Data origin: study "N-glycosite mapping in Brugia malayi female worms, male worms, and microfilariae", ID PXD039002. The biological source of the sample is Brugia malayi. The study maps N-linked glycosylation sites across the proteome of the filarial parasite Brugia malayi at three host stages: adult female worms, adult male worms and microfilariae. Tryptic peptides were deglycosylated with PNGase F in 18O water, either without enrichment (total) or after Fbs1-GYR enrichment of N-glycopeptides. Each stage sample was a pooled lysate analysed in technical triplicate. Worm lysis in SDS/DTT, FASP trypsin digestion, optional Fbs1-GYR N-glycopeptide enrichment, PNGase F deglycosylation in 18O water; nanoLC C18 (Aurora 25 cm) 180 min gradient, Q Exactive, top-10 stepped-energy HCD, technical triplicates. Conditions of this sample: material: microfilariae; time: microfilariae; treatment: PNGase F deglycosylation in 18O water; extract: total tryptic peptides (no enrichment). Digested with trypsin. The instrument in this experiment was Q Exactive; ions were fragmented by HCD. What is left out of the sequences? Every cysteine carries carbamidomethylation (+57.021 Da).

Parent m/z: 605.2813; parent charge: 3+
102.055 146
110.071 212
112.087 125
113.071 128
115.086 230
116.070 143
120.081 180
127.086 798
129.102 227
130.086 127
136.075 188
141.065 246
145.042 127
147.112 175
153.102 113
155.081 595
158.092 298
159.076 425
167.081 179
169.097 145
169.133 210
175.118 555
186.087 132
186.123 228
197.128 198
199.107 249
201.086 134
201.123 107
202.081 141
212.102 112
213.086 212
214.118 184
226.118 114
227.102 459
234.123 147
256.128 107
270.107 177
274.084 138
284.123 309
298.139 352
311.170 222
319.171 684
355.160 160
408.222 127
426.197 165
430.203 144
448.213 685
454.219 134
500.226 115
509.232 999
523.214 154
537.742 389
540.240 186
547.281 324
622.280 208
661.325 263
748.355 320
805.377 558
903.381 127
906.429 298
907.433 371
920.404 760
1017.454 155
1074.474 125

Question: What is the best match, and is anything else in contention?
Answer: GPEAANVTGPN[+0.9840]GSNVEGSR, probability 0.99

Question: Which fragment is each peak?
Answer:
  102.055 immonium E
  112.087 immonium R-NH3
  127.086 a2+
  141.065 int TG-H2O
  155.081 b2+
  158.092 y1-NH3+
  159.076 int TG
  175.118 y1+
  186.087 int AN
  186.123 int NV-CO
  199.107 int PE-CO
  201.086 int EA
  201.123 int VT
  202.081 int SN
  213.086 int PN[+0.9840]
  214.118 int NV
  227.102 int PE
  256.128 a3+
  270.107 int GPN[+0.9840]
  284.123 b3+
  298.139 int PEA
  319.171 y3+
  355.160 b4+
  426.197 b5+
  430.203 y4-H2O+
  448.213 y4+
  500.226 y10-H2O++
  509.232 y10++
  523.214 b6-NH3+
  537.742 y11++
  540.240 b6+
  547.281 y5+
  622.280 b7-NH3+
  661.325 y6+
  748.355 y7+
  805.377 y8+
  903.381 y9-NH3+
  920.404 y9+
  1017.454 y10+
  1074.474 y11+

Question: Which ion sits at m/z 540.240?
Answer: The peak at m/z 540.240 is the ion b6+, which here means the first 6 residues (GPEAAN), charge 1+.

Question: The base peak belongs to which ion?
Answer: Ion y10++ is the peak at m/z 509.232: the last 10 residues (PNGSNVEGSR), charge 2+.

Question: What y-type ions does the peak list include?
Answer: y1, y3, y4, y5, y6, y7, y8, y9, y10 and y11.

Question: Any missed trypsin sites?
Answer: No site was missed.